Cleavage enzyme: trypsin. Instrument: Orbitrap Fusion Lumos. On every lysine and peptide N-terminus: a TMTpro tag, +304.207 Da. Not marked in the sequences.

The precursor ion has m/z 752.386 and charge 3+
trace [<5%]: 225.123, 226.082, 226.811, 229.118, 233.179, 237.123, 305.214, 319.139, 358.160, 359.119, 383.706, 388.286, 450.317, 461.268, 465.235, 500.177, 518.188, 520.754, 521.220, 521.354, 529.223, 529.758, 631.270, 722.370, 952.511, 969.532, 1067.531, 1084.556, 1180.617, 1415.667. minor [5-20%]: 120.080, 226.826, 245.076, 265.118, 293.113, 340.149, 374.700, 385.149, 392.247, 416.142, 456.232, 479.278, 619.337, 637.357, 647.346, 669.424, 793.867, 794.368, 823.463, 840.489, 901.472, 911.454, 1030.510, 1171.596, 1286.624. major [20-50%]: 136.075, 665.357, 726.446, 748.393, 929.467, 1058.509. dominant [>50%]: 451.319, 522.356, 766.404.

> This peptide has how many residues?
Peptide length = 14 residues.

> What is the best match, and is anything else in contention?
SSWTYELDENGFAK
Certainty: very high, 99%

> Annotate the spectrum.
Imm-F 120.080, Imm-Y 136.075, int. LD 229.118, int. TY-CO 237.123, int. DE 245.076, int. TY 265.118, int. YE 293.113, whole tag 305.214, int. NGF 319.139, int. ELD-H2O 340.149, int. ELD 358.160, int. DEN 359.119, b1 392.247, int. DENG 416.142, y1 451.319, b2-H2O 461.268, b2 479.278, int. YELD 521.220, y2 522.356, a3 637.357, b3-H2O 647.346, b3 665.357, y3 669.424, y4 726.446, b4-H2O 748.393, b4 766.404, y5-NH3 823.463, y5 840.489, a5 901.472, b5-H2O 911.454, b5 929.467, y6-NH3 952.511, y6 969.532, a6 1030.510, b6 1058.509, y7-NH3 1067.531, y7 1084.556, b7 1171.596, y8-NH3 1180.617, b8 1286.624, b9 1415.667

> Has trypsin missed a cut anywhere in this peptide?
Zero missed sites.